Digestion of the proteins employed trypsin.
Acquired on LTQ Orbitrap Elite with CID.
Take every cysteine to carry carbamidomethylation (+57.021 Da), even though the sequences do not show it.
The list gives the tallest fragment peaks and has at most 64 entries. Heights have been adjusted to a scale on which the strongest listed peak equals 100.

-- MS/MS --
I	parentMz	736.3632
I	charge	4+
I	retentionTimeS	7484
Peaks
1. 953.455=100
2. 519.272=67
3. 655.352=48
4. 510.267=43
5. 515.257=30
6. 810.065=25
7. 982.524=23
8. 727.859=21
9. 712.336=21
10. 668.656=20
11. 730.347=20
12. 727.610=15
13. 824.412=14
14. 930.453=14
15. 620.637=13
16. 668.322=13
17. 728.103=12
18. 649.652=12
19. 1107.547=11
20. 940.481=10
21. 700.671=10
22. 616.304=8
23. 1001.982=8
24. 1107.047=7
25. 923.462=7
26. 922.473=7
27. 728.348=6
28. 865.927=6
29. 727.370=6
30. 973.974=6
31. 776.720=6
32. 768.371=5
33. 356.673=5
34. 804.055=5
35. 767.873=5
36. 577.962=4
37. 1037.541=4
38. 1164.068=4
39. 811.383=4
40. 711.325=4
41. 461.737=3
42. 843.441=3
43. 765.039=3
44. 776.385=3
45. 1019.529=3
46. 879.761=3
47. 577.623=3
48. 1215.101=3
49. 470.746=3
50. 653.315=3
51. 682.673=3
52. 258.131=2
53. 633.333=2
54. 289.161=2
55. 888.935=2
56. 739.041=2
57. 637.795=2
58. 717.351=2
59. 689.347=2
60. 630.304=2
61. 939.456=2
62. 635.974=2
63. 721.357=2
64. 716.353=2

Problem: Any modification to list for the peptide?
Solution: Yes, it carries formylation on T14.

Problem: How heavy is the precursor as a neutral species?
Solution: It comes to 2941.424 Da, via (m/z − 1.00728) × 4.

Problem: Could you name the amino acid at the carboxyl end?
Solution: Arginine, R.

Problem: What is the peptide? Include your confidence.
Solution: {"YLRAEPEDHYFLLT(fo)EPPLNTPENR": 0.90}

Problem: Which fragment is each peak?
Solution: 289.16 y2; 515.26 y4; 258.13 y4++; 616.30 y5; 730.35 y6; 843.44 y7; 940.48 y8; 470.75 y8++; 1037.54 y9; 519.27 y9++; 633.33 b5; 637.80 b10++; 711.33 b11++; 767.87 b12++; 824.41 b13++; 888.94 b14++; 953.46 b15++; 635.97 b15+++; 1001.98 b16++; 668.32 b16+++; 700.67 b17+++; 1107.05 b18++; 1164.07 b19++; 776.39 b19+++; 810.07 b20+++; 712.34 y6-H2O; 356.67 y6-H2O++; 922.47 y8-H2O; 461.74 y8-H2O++; 1019.53 y9-H2O; 510.27 y9-H2O++; 668.66 b16+++ isotope; 768.37 b12++ isotope; 776.72 b19+++ isotope; 1107.55 b18++ isotope

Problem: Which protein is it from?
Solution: Actin-related protein 3 (Actr3, Q99JY9), residues 100 to 123.

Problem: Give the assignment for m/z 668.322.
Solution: m/z 668.322 corresponds to b16+++, i.e. the first 16 residues (YLRAEPEDHYFLLTEP), charge 3+.

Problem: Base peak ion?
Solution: m/z 953.455 = b15++; the first 15 residues (YLRAEPEDHYFLLTE), charge 2+.

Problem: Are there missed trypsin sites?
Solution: 1, after R3.